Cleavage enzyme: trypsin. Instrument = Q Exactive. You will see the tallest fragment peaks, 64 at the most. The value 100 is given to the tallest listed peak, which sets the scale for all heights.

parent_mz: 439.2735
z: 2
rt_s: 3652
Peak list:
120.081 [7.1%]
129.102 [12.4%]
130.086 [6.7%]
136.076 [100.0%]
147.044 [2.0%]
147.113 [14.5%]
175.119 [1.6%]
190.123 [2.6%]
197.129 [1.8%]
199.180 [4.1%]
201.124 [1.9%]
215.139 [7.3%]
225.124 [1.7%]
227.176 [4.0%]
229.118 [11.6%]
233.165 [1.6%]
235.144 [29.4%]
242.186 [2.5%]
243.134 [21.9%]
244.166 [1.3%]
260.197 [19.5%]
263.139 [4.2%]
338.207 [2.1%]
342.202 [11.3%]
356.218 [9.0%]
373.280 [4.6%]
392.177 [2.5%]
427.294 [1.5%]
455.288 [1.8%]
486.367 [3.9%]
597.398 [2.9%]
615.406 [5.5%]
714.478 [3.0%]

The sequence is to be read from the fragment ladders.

For precursor m/z 439.2735 and charge 2+: neutral mass 876.532 Da.

y series, read from the C-terminus, beginning at water plus a proton (19.018):
y1 147.113: +128.095 = K
y2 260.197: +113.084 = L/I
y3 373.280: +113.083 = L/I
y4 486.367: +113.087 = L/I
y5 615.406: +129.039 = E
y6 714.478: +99.072 = V
What remains between the final y ion and the whole peptide (MH+)? 163.06 = Y

b-ion ladder, read starting at the N-terminus, from a single proton (1.007):
b2 263.139: +262.132 = a gap, perhaps V + Y
b3 392.177: +129.038 = E

This spectrum was matched to YVELILK, which has a computed mass of 876.532 Da. These steps cannot tell L from I.

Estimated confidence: very strong
Peak assignments:
y1-H2O 129.102
y1-NH3 130.086
imm Y 136.076
y1 147.113
LI-CO internal 199.180
VE-CO internal 201.124
EL-CO internal 215.139
EL-H2O internal 225.124
LI internal 227.176
VE internal 229.118
a2 235.144
y2-H2O 242.186
EL internal 243.134
y2 260.197
b2 263.139
ELI-H2O internal 338.207
VEL internal 342.202
ELI internal 356.218
y3 373.280
b3 392.177
VELI internal 455.288
y4 486.367
y5-H2O 597.398
y5 615.406
y6 714.478